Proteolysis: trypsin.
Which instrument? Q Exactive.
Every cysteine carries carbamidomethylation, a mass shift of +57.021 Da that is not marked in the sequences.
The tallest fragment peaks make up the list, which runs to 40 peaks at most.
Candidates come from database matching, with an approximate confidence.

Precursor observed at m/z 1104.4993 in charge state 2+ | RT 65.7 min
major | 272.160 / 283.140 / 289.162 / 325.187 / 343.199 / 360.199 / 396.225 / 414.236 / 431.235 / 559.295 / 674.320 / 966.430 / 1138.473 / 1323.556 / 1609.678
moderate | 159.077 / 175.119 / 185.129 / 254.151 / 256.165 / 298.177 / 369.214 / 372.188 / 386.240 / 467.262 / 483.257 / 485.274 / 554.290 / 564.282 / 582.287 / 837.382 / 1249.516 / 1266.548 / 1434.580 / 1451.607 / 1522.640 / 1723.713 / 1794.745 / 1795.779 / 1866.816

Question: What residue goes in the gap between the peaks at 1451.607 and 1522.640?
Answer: The interval measures 71.033 and matches alanine (A), residue mass 71.037.

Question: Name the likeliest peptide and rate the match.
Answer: SALAAANSAQGQGDEYDQAANR (very high, 99%)

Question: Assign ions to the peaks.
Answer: b2 = 159.077, y1 = 175.119, internal AL = 185.129, b3-H2O = 254.151, internal ALA = 256.165, b3 = 272.160, y2 = 289.162, b4-H2O = 325.187, b4 = 343.199, y3 = 360.199, a5 = 386.240, b5-H2O = 396.225, b5 = 414.236, y4 = 431.235, b6-H2O = 467.262, b6 = 485.274, y5 = 559.295, b7-NH3 = 582.287, y6 = 674.320, y7 = 837.382, y8 = 966.430, y10 = 1138.473, y11-NH3 = 1249.516, y11 = 1266.548, y12 = 1323.556, y13-NH3 = 1434.580, y13 = 1451.607, y14 = 1522.640, y15 = 1609.678, y16 = 1723.713, y17 = 1794.745